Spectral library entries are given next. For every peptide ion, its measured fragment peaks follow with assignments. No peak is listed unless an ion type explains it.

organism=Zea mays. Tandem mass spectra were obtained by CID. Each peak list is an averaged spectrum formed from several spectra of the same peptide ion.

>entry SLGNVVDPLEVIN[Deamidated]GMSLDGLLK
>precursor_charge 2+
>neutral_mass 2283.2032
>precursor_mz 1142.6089
m/e, Abund, annotation
1599.86, 0.10, y15
1260.67, 0.14, y12
1236.66, 0.12, b12
1161.60, 0.32, y11
1133.59, 0.17, precursor-H2O++
1124.59, 0.13, b11 13C
1123.58, 0.12, b11
1048.52, 0.44, y10
1042.54, 0.12, y20++
1024.53, 0.18, b10
933.50, 0.16, y9
895.47, 0.21, b9
800.43, 0.09, y15++
745.43, 0.11, y7
685.34, 1.00, b7
667.33, 0.10, b7-H2O
570.32, 0.43, b6
553.30, 0.17, b6-NH3
552.30, 0.12, b6-H2O
545.32, 0.16, y5
542.32, 0.12, a6
471.25, 0.46, b5
454.22, 0.17, b5-NH3
443.25, 0.18, a5
430.30, 0.12, y4
372.18, 0.14, b4
$$$$
How sure: confident